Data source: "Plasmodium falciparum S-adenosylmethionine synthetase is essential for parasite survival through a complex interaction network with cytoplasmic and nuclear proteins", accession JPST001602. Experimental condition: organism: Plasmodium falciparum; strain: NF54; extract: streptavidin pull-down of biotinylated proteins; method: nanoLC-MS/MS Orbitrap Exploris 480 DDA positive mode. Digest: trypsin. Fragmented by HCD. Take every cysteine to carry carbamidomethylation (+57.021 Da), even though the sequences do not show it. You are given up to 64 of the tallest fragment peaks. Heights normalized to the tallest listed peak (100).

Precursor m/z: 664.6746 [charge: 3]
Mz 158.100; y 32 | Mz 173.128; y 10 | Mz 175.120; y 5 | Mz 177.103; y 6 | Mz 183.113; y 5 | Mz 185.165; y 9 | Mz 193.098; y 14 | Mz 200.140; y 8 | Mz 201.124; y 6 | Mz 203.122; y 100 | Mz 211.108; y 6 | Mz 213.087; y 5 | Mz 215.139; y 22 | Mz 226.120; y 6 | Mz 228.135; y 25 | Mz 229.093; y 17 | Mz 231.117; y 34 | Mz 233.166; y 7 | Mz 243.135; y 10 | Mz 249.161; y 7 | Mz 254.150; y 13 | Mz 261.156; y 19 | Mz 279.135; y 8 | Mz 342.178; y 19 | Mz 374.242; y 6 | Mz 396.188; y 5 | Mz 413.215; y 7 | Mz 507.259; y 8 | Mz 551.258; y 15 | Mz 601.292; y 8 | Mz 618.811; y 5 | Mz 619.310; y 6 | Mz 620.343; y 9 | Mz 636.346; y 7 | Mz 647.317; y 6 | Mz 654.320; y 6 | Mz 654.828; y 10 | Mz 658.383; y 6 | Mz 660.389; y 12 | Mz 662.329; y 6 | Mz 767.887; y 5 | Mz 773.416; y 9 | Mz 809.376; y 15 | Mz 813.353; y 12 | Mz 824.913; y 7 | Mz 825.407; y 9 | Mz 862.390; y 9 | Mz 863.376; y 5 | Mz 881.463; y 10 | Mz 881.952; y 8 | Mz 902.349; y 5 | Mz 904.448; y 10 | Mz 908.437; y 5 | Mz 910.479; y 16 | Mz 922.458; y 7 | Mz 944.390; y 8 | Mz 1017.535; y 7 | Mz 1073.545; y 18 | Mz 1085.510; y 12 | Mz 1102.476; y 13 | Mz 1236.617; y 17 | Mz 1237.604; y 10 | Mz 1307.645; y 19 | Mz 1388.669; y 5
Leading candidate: MVINNLAYYHDLGNINK, firm, 99%
Elemental formula: C89H138N24O26S
Error: +4.3 ppm
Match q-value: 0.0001
Measured neutral mass: 1991.002 Da
Stretches of unproven order: M1-V2, N5-L6, L12-N14, N16-K17
Peak labels: 203.122 is a2 | 231.117 is b2 | 261.156 is y2 | 342.178 is int. INN | 374.242 is y3 | 413.215 is int. NNLA | 601.292 is b10-H2O++ | 618.811 is y10++ | 619.310 is y10++ iso1 | 654.320 is y11++ | 654.828 is y11++ iso1 | 658.383 is y6 | 767.887 is y13++ | 773.416 is y7 | 824.913 is y14++ | 881.463 is y15++ | 910.479 is y8 | 922.458 is y16-NH3++ | 1073.545 is y9 | 1236.617 is y10 | 1307.645 is y11